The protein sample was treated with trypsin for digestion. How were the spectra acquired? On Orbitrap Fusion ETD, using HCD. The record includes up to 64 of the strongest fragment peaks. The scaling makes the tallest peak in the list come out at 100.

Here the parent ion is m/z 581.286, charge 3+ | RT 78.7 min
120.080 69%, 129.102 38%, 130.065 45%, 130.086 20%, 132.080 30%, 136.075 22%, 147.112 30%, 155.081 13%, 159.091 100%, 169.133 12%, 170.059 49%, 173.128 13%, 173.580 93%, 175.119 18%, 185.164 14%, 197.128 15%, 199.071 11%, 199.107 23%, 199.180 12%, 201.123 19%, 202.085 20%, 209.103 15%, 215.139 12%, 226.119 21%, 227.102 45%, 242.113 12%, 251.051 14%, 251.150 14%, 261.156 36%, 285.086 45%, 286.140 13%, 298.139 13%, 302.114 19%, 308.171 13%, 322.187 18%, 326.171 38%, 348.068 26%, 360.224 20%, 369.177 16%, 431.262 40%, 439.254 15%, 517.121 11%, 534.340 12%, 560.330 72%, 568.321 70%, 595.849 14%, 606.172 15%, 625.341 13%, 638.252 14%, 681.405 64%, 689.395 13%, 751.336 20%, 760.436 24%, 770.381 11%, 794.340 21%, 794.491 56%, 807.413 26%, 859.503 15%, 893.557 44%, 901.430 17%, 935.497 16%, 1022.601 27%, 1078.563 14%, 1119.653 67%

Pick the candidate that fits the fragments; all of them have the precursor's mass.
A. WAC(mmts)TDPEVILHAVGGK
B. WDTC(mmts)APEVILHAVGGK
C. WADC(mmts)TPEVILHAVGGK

WDTC(mmts)APEVILHAVGGK, labeled B.

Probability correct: 99%
Annotated peaks: 129.102 y1-H2O, 130.086 y1-NH3, 147.112 y1, 159.091 imm(W), 261.156 y3, 298.139 int(APE), 302.114 b2, 308.171 int(HAV), 322.187 int(LHA), 326.171 int(PEV), 360.224 y4, 431.262 y5, 439.254 int(PEVI), 560.330 y11++, 568.321 y6, 595.849 y12++, 681.405 y7, 689.395 int(PEVILH), 794.491 y8, 893.557 y9, 1022.601 y10, 1119.653 y11